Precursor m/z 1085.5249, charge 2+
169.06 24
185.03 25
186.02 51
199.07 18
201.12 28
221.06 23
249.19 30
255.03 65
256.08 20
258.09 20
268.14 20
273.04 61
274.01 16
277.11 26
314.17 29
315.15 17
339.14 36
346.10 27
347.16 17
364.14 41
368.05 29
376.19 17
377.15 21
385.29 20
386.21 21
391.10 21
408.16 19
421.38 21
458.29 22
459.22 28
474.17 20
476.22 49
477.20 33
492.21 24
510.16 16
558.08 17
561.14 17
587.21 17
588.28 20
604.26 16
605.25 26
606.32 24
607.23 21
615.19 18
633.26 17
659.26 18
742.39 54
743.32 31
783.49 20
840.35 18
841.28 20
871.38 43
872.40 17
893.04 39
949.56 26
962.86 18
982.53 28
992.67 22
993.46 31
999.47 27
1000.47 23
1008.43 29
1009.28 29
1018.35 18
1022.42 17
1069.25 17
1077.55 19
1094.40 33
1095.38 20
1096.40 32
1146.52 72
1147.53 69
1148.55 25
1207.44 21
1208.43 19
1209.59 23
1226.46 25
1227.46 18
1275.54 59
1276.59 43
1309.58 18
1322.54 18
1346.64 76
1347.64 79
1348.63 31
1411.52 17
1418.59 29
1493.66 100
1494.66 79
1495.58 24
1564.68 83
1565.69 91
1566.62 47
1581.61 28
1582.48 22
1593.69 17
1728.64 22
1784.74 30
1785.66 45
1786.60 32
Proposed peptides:
1. GQSLGYAFAEFQEHEHALK(+8.01)	confident, 99%
Modified residues: a heavy SILAC label on K19; Precursor error: -0.8 ppm; Bonds covered: 16 of 18; Protein's organism: Homo sapiens; Stretches of unproven order: G1-Q2, G5-Y6
Marked peaks: 169.06 (b2-17) | 186.02 (b2) | 255.03 (b3-18) | 268.14 (y2) | 273.04 (b3) | 339.14 (y3) | 368.05 (b4-18) | 386.21 (b4) | 458.29 (y4-18) | 459.22 (y4-17) | 476.22 (y4) | 588.28 (y5-17 or b6-18) | 605.25 (y5) | 659.26 (b7-18) | 742.39 (y6) | 743.32 (y6 M+1) | 871.38 (y7) | 872.40 (y7 M+1) | 893.04 (y15^2) | 949.56 (y16^2) | 993.46 (y17^2) | 999.47 (y8) | 1008.43 (b18^2) | 1146.52 (y9) | 1275.54 (y10) | 1276.59 (y10 M+1) | 1346.64 (y11) | 1347.64 (y11 M+1) | 1411.52 (b13-17) | 1493.66 (y12) | 1494.66 (y12 M+1) | 1564.68 (y13) | 1565.69 (b14) | 1566.62 (b14 M+1) | 1784.74 (y15)

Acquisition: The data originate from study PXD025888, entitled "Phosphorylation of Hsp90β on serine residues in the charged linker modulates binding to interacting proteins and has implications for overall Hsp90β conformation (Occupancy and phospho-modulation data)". The sample comes from Homo sapiens. The mass spectrometer was Orbitrap Fusion. The fragment scans are low resolution (about ±0.5 m/z).